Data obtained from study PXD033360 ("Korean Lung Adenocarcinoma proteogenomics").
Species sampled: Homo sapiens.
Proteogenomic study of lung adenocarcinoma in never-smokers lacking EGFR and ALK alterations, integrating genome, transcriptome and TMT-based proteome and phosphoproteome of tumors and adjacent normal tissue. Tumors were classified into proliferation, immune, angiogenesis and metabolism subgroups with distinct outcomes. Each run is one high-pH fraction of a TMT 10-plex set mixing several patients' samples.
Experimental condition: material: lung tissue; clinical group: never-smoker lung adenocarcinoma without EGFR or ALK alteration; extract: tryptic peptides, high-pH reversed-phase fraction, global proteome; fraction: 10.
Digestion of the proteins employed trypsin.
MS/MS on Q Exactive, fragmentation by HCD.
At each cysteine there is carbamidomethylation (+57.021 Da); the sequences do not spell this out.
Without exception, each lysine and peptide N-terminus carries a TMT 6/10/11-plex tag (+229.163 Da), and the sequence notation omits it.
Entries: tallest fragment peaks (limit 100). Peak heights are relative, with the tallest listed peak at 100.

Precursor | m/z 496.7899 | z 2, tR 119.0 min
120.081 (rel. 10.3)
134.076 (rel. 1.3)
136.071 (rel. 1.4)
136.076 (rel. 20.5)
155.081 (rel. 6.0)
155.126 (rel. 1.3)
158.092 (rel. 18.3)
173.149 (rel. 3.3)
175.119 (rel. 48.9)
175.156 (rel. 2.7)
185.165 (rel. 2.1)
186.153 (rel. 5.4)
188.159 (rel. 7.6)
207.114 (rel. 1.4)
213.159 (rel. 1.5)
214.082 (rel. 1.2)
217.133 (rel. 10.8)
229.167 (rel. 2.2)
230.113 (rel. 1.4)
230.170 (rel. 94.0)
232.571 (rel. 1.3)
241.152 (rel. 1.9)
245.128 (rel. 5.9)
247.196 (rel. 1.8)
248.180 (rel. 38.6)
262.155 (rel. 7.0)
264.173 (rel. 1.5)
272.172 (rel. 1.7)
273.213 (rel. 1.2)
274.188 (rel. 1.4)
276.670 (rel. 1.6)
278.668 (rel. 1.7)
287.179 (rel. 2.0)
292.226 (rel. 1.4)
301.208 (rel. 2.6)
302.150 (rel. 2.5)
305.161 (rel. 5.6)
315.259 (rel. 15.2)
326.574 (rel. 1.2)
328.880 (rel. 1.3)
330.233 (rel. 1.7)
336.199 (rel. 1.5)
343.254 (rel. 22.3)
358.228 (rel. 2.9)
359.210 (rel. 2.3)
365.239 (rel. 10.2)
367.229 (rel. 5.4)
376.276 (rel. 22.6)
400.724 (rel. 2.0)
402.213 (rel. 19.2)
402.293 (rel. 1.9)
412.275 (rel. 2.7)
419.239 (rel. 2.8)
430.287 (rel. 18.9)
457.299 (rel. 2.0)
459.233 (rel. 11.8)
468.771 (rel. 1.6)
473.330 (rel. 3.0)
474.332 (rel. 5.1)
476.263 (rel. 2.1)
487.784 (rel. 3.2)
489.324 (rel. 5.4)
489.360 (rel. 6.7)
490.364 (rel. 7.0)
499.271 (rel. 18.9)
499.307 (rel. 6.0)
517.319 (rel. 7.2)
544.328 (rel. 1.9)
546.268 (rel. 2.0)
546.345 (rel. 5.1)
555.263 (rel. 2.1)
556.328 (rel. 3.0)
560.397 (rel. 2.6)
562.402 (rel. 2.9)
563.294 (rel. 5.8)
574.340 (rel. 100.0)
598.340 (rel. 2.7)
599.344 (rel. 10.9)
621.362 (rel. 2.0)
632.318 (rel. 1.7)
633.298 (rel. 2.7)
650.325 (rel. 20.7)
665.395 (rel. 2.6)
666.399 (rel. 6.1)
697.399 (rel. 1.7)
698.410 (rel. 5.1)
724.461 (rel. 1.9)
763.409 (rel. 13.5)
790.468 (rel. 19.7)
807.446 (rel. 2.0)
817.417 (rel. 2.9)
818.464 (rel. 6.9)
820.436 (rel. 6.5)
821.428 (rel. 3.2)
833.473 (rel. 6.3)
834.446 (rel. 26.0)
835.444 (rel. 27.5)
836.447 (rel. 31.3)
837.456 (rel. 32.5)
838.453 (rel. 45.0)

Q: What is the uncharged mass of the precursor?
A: With 1.00728 as the proton mass, (m/z − 1.00728) × 2 = 991.565 Da.

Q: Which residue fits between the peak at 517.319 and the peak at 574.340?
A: The separation is 57.021, consistent with glycine (G) at residue mass 57.021.

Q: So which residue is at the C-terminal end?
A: R, arginine.

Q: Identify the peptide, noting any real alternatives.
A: LSSGPFR (prob. 0.99)

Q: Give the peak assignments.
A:
b4: 574.340
cleaved tag: 230.170
y1: 175.119
b1: 343.254
y6: 650.325
a6: 790.468
y3-NH3: 402.213
b2: 430.287
y1-NH3: 158.092
a1: 315.259
y4-NH3: 459.233
Imm-F: 120.081
b3: 517.319
b6: 818.464
b3-H2O: 499.307
y5: 563.294
y2-NH3: 305.161
a3: 489.324
a4: 546.345
precursor-H2O++: 487.784
b4-H2O: 556.328
y3: 419.239
y6-NH3: 633.298
b2-H2O: 412.275
internal-GPF: 302.150
y4: 476.263
y5-NH3: 546.268
a2: 402.293
y6-H2O: 632.318

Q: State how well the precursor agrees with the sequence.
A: The calculated m/z comes out at 496.7900, for an error of -0.1 ppm.